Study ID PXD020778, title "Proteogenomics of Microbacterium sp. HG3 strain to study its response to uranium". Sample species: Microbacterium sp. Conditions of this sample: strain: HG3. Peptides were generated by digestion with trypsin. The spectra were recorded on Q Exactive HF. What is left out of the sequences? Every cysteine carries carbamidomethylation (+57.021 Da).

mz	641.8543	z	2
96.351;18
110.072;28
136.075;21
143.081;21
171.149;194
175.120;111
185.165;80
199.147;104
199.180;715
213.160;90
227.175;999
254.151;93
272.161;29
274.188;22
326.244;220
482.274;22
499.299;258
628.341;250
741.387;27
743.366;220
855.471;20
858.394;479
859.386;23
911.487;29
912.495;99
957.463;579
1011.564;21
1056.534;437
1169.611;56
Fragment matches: 175.120 -> y1, 185.165 -> internal LV-CO, 199.180 -> a2, 213.160 -> internal LV, 227.175 -> b2, 326.244 -> b3, 482.274 -> y4-NH3, 499.299 -> y4, 628.341 -> y5, 743.366 -> y6, 858.394 -> y7, 957.463 -> y8, 1056.534 -> y9, 1169.611 -> y10
Best candidate: ILVVDDEPNIR
Certainty: 99%
Modifications: none
Elemental formula: C56H95N15O19
Calculated monoisotopic mass: 1281.6929 Da
Precursor error: +0.9 ppm
Explained intensity: 86%
Cleavages seen: 8 of 10